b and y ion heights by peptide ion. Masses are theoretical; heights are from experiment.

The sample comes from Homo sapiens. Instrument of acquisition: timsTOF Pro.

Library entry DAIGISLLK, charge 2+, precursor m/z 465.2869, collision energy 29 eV
- 373.2809 31 <y3>
- 460.3130 100 <y4>
- 573.3970 26 <y5>
- 630.4185 70 <y6>
- 743.5026 25 <y7>

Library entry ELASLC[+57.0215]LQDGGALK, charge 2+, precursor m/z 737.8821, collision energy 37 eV
- 445.2769 93 <y5>
- 560.3038 54 <y6>
- 674.3178 25 <b6>
- 688.3624 64 <y7>
- 801.4465 63 <y8>
- 915.4604 100 <b8>
- 961.4772 79 <y9>
- 1074.5612 35 <y10>
- 1161.5933 54 <y11>
- 1232.6304 54 <y12>

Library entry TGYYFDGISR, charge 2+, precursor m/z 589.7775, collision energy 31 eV
- 322.1397 17 <b3>
- 375.2350 5 <y3>
- 432.2565 30 <y4>
- 485.2031 14 <b4>
- 547.2834 35 <y5>
- 632.2715 9 <b5>
- 694.3519 100 <y6>
- 747.2985 12 <b6>
- 804.3199 3 <b7>
- 857.4152 59 <y7>
- 1020.4785 2 <y8>
- 1077.5000 14 <y9>

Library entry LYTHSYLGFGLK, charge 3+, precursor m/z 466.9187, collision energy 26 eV
- 277.1547 64 <b2>
- 317.2183 65 <y3>
- 464.2867 42 <y4>
- 511.2769 71 <y9^2+>
- 515.2612 28 <b4>
- 521.3082 43 <y5>
- 561.8007 88 <y10^2+>
- 602.2933 22 <b5>
- 634.3923 46 <y6>
- 643.3324 46 <y11^2+>
- 765.3566 16 <b6>
- 797.4556 84 <y7>
- 884.4876 100 <y8>
- 935.4622 66 <b8>
- 1021.5466 52 <y9>
- 1139.5520 34 <b10>

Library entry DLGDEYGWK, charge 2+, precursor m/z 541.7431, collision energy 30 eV
- 286.1397 68 <b3>
- 333.1921 44 <y2>
- 390.2136 46 <y3>
- 401.1667 48 <b4>
- 553.2769 38 <y4>
- 682.3195 46 <y5>
- 750.2941 53 <b7>
- 797.3464 27 <y6>
- 854.3679 100 <y7>
- 967.4520 54 <y8>

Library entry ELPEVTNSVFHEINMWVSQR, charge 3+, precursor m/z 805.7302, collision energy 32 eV
- 390.2096 52 <y3>
- 517.2660 60 <y8^2+>
- 627.3117 100 <b11^2+>
- 650.3168 72 <y10^2+>
- 675.3573 37 <y5>
- 873.9227 94 <y14^2+>
- 920.4407 70 <y7>
- 924.4465 99 <y15^2+>
- 1087.0284 8 <y18^2+>

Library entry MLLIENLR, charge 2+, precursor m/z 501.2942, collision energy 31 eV
- 245.1318 21 <b2>
- 288.2030 26 <y2>
- 358.2159 19 <b3>
- 402.2459 23 <y3>
- 531.2885 78 <y4>
- 644.3726 100 <y5>
- 757.4567 99 <y6>
- 870.5407 22 <y7>

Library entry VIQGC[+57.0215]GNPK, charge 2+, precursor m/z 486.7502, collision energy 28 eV
- 244.1656 51 <y2>
- 558.2704 53 <b5>
- 575.2606 36 <y5>
- 632.2820 100 <y6>
- 760.3406 28 <y7>
- 873.4247 27 <y8>

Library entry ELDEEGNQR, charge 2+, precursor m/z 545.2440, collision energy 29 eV
- 358.1609 80 <b3>
- 417.2205 32 <y3>
- 474.2419 75 <y4>
- 487.2035 75 <b4>
- 603.2845 61 <y5>
- 732.3271 82 <y6>
- 847.3541 100 <y7>
- 960.4381 16 <y8>